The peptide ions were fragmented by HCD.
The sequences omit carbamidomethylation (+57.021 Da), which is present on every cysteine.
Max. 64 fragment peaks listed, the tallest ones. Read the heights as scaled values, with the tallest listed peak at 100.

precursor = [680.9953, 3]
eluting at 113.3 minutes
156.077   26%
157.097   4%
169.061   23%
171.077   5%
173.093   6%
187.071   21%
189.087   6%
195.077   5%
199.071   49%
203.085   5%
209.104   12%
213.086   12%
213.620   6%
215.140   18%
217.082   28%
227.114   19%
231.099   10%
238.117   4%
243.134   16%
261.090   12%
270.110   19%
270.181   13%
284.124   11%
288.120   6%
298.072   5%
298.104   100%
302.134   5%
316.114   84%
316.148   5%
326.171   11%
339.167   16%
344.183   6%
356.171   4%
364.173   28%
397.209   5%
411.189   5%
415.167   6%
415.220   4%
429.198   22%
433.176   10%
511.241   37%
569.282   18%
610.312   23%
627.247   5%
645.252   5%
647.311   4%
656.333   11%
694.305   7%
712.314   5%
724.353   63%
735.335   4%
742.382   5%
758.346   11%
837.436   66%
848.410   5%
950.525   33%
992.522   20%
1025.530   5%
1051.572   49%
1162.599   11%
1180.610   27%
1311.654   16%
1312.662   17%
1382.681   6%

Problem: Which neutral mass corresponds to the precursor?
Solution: 2039.964 Da, calculated as (m/z − 1.00728) × 3.

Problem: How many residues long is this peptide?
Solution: Residue count: 18.

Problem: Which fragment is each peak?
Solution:
y1: 156.077
b2-H2O: 169.061
int. TA: 173.093
b2: 187.071
int. SE-CO: 189.087
int. SE-H2O: 199.071
int. AM: 203.085
y2-H2O: 209.104
int. ET-H2O: 213.086
int. TL: 215.140
int. SE: 217.082
y2: 227.114
int. ET: 231.099
int. EL: 243.134
int. ME: 261.090
int. ETA-H2O: 284.124
a3: 288.120
b3-H2O: 298.104
int. ETA: 302.134
b3: 316.114
int. LET-H2O: 326.171
int. LET: 344.183
int. FHA: 356.171
y3: 364.173
b4-H2O: 411.189
int. LETA: 415.220
b4: 429.198
int. ETAM: 433.176
y4: 511.241
y5: 610.312
y11^2: 656.333
b7-H2O: 712.314
y6: 724.353
y7: 837.436
y8: 950.525
y9: 1051.572
y10-H2O: 1162.599
y10: 1180.610
y11: 1311.654
y11 M+1: 1312.662
y12: 1382.681

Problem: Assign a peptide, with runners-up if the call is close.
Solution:
1. [Acetyl]-GSELETAMETLINVFHAH, 99%